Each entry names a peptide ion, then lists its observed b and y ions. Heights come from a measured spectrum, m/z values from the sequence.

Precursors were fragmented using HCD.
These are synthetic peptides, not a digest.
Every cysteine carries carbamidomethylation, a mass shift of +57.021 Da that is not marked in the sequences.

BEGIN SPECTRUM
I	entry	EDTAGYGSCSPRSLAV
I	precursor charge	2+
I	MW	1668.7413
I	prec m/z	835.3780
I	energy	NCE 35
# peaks
#1 (118.09,3) y1
#2 (189.12,5) y2
#3 (245.08,22) b2
#4 (346.12,14) b3
#5 (474.18,3) b5
#6 (545.34,2) y5
#7 (637.25,1) b6
#8 (642.39,31) y6
#9 (729.43,20) y7
#10 (889.46,22) y8
#11 (976.49,23) y9
#12 (1033.51,100) y10
#13 (1196.57,29) y11
#14 (1253.59,57) y12
#15 (1324.63,16) y13
#16 (1368.55,1) b13
#17 (1425.68,2) y14
END SPECTRUM

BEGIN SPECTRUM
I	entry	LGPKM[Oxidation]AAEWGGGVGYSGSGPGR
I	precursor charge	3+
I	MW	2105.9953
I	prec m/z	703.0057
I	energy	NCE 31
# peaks
#1 (171.11,5) b2
#2 (175.12,7) y1
#3 (329.19,7) y3
#4 (386.21,7) y4
#5 (473.25,5) y5
#6 (529.26,8) b10(2+)
#7 (530.27,26) y6
#8 (557.77,4) b11(2+)
#9 (586.28,23) b12(2+)
#10 (617.30,47) y7
#11 (635.82,4) b13(2+)
#12 (647.30,6) y14(2+)
#13 (664.33,3) b14(2+)
#14 (780.36,21) y8
#15 (814.41,27) b8
#16 (837.38,100) y9
#17 (936.45,10) y10
#18 (993.47,13) y11
#19 (1050.50,13) y12
#20 (1107.52,20) y13
#21 (1171.56,7) b12
END SPECTRUM

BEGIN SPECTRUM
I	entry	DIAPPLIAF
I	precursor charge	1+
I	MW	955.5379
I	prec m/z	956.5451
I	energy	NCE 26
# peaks
#1 (229.12,1) b2
#2 (300.16,1) b3
#3 (397.21,2) b4
#4 (494.26,1) b5
#5 (560.34,3) y5
#6 (607.34,10) b6
#7 (657.40,100) y6
#8 (720.43,33) b7
#9 (728.43,7) y7
#10 (791.47,12) b8
END SPECTRUM

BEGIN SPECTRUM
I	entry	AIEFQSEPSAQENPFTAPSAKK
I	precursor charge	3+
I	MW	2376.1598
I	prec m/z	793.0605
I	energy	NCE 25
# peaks
#1 (147.11,3) y1
#2 (185.13,37) b2
#3 (314.17,30) b3
#4 (461.24,11) b4
#5 (473.77,19) y9(2+)
#6 (530.33,18) y5
#7 (530.79,5) y10(2+)
#8 (589.30,14) b5
#9 (601.37,9) y6
#10 (676.33,6) b6
#11 (702.41,9) y7
#12 (738.38,3) y14(2+)
#13 (786.90,100) y15(2+)
#14 (805.37,13) b7
#15 (849.48,5) y8
#16 (851.43,12) y16(2+)
#17 (894.94,63) y17(2+)
#18 (902.43,11) b8
#19 (946.54,20) y9
#20 (958.97,37) y18(2+)
#21 (1032.51,40) y19(2+)
#22 (1097.03,21) y20(2+)
#23 (1189.62,4) y11
#24 (1317.60,3) b12
END SPECTRUM

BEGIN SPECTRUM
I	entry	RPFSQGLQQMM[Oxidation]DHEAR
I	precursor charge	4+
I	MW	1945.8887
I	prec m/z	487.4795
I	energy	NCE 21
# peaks
#1 (175.12,1) y1
#2 (244.63,1) b4(2+)
#3 (246.16,4) y2
#4 (254.16,17) b2
#5 (256.63,1) y4(2+)
#6 (308.66,4) b5(2+)
#7 (337.17,25) b6(2+)
#8 (345.14,1) y8(3+)
#9 (375.20,1) y3
#10 (387.83,12) y9(3+)
#11 (393.72,22) b7(2+)
#12 (401.23,12) b3
#13 (425.53,9) y10(3+)
#14 (444.53,6) y11(3+)
#15 (453.18,10) y7(2+)
#16 (457.75,8) b8(2+)
#17 (488.26,57) b4
#18 (512.26,3) y4
#19 (516.23,1) y13(3+)
#20 (517.21,43) y8(2+)
#21 (521.78,2) b9(2+)
#22 (565.25,3) y14(3+)
#23 (581.24,100) y9(2+)
#24 (616.32,16) b5
#25 (627.28,1) y5
#26 (637.78,15) y10(2+)
#27 (666.30,59) y11(2+)
#28 (673.34,76) b6
#29 (730.32,2) y12(2+)
#30 (773.84,1) y13(2+)
#31 (786.43,13) b7
#32 (905.36,2) y7
#33 (914.48,1) b8
#34 (1033.42,1) y8
END SPECTRUM

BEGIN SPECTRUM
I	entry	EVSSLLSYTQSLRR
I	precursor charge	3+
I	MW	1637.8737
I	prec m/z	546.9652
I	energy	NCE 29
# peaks
#1 (175.12,5) y1
#2 (229.12,6) b2
#3 (380.72,2) y6(2+)
#4 (403.18,1) b4
#5 (462.26,8) y7(2+)
#6 (505.77,47) y8(2+)
#7 (562.31,82) y9(2+)
#8 (618.86,33) y10(2+)
#9 (662.37,28) y11(2+)
#10 (705.89,100) y12(2+)
#11 (1010.54,1) y8
END SPECTRUM

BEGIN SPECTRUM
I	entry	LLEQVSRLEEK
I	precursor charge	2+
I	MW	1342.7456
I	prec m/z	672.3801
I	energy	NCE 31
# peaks
#1 (147.11,33) y1
#2 (227.18,66) b2
#3 (276.16,50) y2
#4 (356.22,18) b3
#5 (405.20,8) y3
#6 (413.74,4) b7(2+)
#7 (484.28,13) b4
#8 (494.77,25) y8(2+)
#9 (518.28,9) y4
#10 (534.81,2) b9(2+)
#11 (559.30,100) y9(2+)
#12 (583.34,5) b5
#13 (599.33,4) b10(2+)
#14 (615.84,69) y10(2+)
#15 (674.38,9) y5
#16 (761.42,62) y6
#17 (826.48,13) b7
#18 (860.48,49) y7
#19 (939.56,11) b8
#20 (988.54,50) y8
#21 (1068.60,70) b9
#22 (1117.58,98) y9
#23 (1197.65,40) b10
#24 (1230.67,8) y10
END SPECTRUM

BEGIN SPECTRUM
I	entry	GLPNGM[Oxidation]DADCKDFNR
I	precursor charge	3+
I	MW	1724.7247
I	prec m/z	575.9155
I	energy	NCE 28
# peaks
#1 (171.11,12) b2
#2 (175.12,8) y1
#3 (420.20,52) y6(2+)
#4 (436.23,13) y3
#5 (513.23,28) y8(2+)
#6 (551.26,24) y4
#7 (570.74,3) y9(2+)
#8 (644.26,7) y10(2+)
#9 (672.77,36) y11(2+)
#10 (679.35,8) y5
#11 (729.79,58) y12(2+)
#12 (778.32,100) y13(2+)
#13 (839.38,11) y6
#14 (954.41,3) y7
#15 (1025.45,3) y8
END SPECTRUM